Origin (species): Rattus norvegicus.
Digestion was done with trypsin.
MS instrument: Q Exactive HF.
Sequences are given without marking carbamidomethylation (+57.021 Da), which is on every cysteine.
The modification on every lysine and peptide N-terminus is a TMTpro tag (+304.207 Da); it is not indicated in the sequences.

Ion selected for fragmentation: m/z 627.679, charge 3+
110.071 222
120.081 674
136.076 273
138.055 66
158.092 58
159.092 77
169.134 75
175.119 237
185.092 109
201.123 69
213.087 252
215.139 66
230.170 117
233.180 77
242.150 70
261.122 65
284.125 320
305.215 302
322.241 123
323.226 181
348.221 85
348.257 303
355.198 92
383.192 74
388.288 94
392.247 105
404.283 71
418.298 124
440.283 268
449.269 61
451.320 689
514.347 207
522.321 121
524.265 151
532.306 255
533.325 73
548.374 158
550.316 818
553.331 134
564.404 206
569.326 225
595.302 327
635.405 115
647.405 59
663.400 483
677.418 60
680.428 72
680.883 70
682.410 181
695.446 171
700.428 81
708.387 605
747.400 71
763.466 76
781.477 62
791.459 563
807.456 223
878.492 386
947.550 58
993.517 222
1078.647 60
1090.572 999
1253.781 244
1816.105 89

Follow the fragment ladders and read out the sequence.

The precursor, m/z 627.679 with charge state 3+, has neutral mass 1880.015 Da.

y fragments, read from the C-terminus, starting with one water and one proton (19.018):
y1 175.119: +156.101 = R
y? 524.265: +349.146 = possibly W + Y
y? 595.302: +71.037 = A
y? 708.387: +113.085 = L/I
y? 807.456: +99.069 = V
y? 878.492: +71.036 = A
y? 993.517: +115.025 = D
y? 1090.572: +97.055 = P
From the last y ion to the intact peptide (MH+): 790.45 = an unread stretch

The b series goes from the N-terminus, and its starting value is a proton (1.007):
b1 392.247: +391.240 = S with the terminal +304.21
b2 449.269: +57.022 = G
b3 550.316: +101.047 = T
b4 663.400: +113.084 = L/I
b5 791.459: +128.059 = Q

These singly charged ions give only part of the sequence: SGTLQPDAVLA[349.146]R. Leu and Ile weigh the same, so both are written L.

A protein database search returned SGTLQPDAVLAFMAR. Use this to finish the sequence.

FMA accounts for the 349.146 gap (calc. 349.146).
The whole peptide comes to 1880.015 Da, against 1880.015 measured.

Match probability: 99%
Assignments: 120.08 [imm F], 158.09 [y1-17], 175.12 [y1], 185.09 [PD-28 internal], 213.09 [PD internal], 215.14 [TL internal], 242.15 [LQ internal], 284.13 [PDA internal], 305.22 [intact tag], 383.19 [PDAV internal], 392.25 [b1], 449.27 [b2], 522.32 [a3], 524.27 [y4], 532.31 [b3-18], 550.32 [b3], 595.30 [y5], 635.41 [a4], 663.40 [b4], 708.39 [y6], 763.47 [a5], 791.46 [b5], 807.46 [y7], 878.49 [y8], 993.52 [y9], 1090.57 [y10]